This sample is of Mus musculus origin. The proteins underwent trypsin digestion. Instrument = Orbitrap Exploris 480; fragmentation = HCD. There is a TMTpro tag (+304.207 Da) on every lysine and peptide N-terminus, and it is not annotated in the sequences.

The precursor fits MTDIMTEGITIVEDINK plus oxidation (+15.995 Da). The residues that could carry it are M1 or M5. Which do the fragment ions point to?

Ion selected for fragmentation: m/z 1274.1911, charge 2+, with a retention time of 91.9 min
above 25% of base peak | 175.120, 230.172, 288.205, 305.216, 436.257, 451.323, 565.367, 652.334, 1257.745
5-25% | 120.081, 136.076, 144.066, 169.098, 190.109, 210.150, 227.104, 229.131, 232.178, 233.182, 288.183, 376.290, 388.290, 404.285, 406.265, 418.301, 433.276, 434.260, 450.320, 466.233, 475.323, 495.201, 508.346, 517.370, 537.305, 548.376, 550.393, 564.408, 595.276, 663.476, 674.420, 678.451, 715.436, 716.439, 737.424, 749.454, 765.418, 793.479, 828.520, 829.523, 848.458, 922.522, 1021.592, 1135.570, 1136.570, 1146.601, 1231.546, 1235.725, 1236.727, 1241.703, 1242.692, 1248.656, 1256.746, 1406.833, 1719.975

M5 accounts for b1 at 436.257, b3 at 652.334 and b4 at 765.418, which M1 cannot do. The peptide is MTDIM(ox)TEGITIVEDINK; the site is M5.

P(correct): 99%
Peak labels: 305.216 tag ion, 436.257 b1, 451.323 y1, 537.305 b2, 565.367 y2, 652.334 b3, 678.451 y3, 737.424 a4, 765.418 b4, 793.479 y4, 848.458 b5-CH4SO, 922.522 y5, 1021.592 y6, 1135.570 b8-CH4SO, 1235.725 y8, 1236.727 y8 isotope, 1248.656 b9-CH4SO